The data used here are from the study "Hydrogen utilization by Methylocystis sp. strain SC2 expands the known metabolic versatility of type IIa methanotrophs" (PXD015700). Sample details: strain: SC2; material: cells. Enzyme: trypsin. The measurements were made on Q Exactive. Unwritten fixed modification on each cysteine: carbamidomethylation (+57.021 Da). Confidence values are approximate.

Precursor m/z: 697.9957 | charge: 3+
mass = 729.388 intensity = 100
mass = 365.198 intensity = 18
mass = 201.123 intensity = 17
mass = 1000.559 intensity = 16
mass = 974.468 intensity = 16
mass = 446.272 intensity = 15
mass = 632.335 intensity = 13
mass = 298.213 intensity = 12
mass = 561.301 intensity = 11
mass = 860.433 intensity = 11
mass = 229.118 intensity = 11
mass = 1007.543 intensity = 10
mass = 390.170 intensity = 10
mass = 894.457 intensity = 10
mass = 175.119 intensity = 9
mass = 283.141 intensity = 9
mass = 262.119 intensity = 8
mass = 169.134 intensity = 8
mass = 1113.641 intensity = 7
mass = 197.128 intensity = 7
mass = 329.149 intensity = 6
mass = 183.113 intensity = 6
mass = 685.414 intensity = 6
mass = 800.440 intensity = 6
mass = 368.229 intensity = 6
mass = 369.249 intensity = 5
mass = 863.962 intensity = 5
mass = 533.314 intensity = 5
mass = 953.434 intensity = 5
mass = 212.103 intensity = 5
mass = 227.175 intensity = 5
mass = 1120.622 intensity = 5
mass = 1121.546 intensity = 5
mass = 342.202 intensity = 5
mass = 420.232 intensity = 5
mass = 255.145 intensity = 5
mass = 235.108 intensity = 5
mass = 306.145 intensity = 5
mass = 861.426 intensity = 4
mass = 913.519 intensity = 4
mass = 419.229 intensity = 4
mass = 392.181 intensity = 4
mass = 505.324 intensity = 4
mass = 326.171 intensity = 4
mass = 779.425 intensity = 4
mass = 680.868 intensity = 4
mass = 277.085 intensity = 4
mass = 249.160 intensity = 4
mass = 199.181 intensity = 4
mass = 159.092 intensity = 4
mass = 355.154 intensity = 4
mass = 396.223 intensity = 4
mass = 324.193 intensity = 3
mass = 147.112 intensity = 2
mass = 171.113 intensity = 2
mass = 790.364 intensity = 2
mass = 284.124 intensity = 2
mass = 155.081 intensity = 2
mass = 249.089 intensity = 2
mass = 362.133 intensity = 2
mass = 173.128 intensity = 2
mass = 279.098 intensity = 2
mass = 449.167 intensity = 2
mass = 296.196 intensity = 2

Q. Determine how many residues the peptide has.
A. Length: 18 residues.

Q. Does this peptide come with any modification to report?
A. None to report.

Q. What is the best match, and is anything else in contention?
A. {"EVLYDTSYFNMPADSIAR": "very high, 99%"}

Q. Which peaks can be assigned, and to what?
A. y1 at 175.12; a2 at 201.12; b2 at 229.12; internal FN at 262.12; internal YD at 279.10; internal PAD at 284.12; b3-H2O at 324.19; b3 at 342.20; y7++ at 365.20; internal LYD at 392.18; y4 at 446.27; y5 at 561.30; y6 at 632.34; y7 at 729.39; b7-H2O at 790.36; y8 at 860.43; b8-H2O at 953.43; y9 at 974.47; y10 at 1121.55
Probably co-isolated: GPGAISLDHLLFR, 2+, precursor 698.39. Ions: b2 at 155.08; b3 at 212.10; b4 at 283.14; b5 at 396.22; y5 at 685.41; y6 at 800.44; y8 at 1000.56; y9 at 1113.64